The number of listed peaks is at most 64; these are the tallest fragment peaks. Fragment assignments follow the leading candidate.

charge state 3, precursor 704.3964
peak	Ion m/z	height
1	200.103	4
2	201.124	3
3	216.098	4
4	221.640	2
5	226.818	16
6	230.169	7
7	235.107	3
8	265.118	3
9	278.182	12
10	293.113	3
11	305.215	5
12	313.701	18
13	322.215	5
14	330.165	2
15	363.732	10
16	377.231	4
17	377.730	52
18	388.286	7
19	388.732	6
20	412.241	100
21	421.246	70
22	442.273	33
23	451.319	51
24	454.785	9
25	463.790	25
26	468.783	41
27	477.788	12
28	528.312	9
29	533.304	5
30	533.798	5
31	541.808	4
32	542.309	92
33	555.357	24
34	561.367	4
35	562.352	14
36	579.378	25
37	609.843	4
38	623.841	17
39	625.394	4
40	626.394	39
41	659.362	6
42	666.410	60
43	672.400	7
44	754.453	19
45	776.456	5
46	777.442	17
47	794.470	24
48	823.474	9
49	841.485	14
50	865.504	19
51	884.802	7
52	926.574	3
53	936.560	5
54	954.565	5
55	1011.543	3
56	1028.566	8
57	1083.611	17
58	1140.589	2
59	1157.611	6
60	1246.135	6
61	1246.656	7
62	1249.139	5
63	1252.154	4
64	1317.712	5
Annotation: int(AQ) = 200.103, int(SI) = 201.124, int(QS) = 216.098, b(1) 2+ = 221.640, int(YA) = 235.107, int(EY-CO) = 265.118, b(2) 2+ = 278.182, int(EY) = 293.113, tag ion = 305.215, b(3) 2+ = 313.701, int(SIE) = 330.165, b(4) 2+ = 377.730, y(4)-H2O 2+ = 388.732, b(5)-H2O 2+ = 412.241, b(5) 2+ = 421.246, b(1) = 442.273, y(1) = 451.319, b(6)-H2O 2+ = 468.783, b(6) 2+ = 477.788, b(7)-H2O 2+ = 533.304, b(7)-NH3 2+ = 533.798, b(7) 2+ = 542.309, b(2) = 555.357, y(2)-H2O = 561.367, y(2)-NH3 = 562.352, y(2) = 579.378, b(8) 2+ = 623.841, b(3) = 626.394, b(9) 2+ = 659.362, y(3) = 666.410, b(4) = 754.453, y(4)-H2O = 776.456, y(4)-NH3 = 777.442, y(4) = 794.470, b(5)-H2O = 823.474, b(5) = 841.485, y(5) = 865.504, a(6) = 926.574, b(6)-H2O = 936.560, b(6) = 954.565, y(6)-NH3 = 1011.543, y(6) = 1028.566, b(7) = 1083.611, y(7)-NH3 = 1140.589, y(7) = 1157.611, b(9) = 1317.712
Proposed sequence: [+304.2071]-HLAQSIEYAQSQK[+304.2071] (firm, 99%)
Calculated mass: 2110.1668 Da
Cleavages seen: 12 of 12
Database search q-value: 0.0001
From protein: Lipase/acylhydrolase domain protein (Bd0340, Q6MQW3)
Residues: 108-120
Protein's organism: Bdellovibrio bacteriovorus
Precursor neutral mass: 2110.167 Da
Residues whose order the peaks leave open: none

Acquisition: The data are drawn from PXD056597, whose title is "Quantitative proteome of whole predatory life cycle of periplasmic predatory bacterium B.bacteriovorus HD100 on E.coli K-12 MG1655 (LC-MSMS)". The sample was prepared from Bdellovibrio bacteriovorus HD100. Sample details: strain: HD100 and K-12 MG1655; material: cell pellet; genotype: wild type; medium: Ca/HEPES buffer. The proteins underwent trypsin digestion. Mass spectrometer: Orbitrap Fusion Lumos.